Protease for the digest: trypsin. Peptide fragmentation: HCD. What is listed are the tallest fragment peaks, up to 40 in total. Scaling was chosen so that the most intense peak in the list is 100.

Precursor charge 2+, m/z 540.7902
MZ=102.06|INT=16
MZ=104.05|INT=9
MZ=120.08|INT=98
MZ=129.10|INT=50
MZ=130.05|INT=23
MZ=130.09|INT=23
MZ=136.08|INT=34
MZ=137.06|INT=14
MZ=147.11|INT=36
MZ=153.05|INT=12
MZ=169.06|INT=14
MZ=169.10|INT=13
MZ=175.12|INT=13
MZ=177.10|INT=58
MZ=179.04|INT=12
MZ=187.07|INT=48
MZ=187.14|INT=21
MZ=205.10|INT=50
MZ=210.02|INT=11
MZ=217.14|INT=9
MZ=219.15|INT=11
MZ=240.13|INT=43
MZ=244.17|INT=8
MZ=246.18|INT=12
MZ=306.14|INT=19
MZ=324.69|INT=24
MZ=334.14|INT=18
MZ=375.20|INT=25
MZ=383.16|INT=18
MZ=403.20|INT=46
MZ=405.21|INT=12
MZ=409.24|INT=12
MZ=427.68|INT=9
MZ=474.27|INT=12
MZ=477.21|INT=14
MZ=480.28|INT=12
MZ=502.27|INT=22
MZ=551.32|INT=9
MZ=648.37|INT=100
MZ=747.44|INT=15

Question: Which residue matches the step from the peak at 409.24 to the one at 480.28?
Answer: Gap 71.04: alanine (A), residue mass 71.04.

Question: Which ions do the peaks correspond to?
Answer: y1 +K = 147.11, y2 +V = 246.18, y3 +Y = 409.24, y4 +A = 480.28, y5 +A = 551.32, y6 +P = 648.37, y6(2+) = 324.69, y7 +V = 747.44, b2 +Q[+0.9840]G = 187.07, b3 +F = 334.14, y1-H2O = 129.10, y1-NH3 = 130.09, b2-H2O = 169.06, a1 = 102.06, a3 = 306.14, PA internal = 169.10, GF-CO internal = 177.10, GF internal = 205.10, PAA internal = 240.13, PAAY internal = 403.20, AAYV internal = 405.21, PAAYV internal = 502.27, imm(F) = 120.08, imm(Y) = 136.08

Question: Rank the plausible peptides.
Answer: Q[+0.9840]GFVPAAYVK [secure]

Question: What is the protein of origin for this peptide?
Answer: Spectrin alpha chain, non-erythrocytic 1 (SPTAN1, Q13813), residues 1013 to 1022.

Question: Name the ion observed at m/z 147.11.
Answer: It is y1 at m/z 147.11: the last residue (K), charge 1+.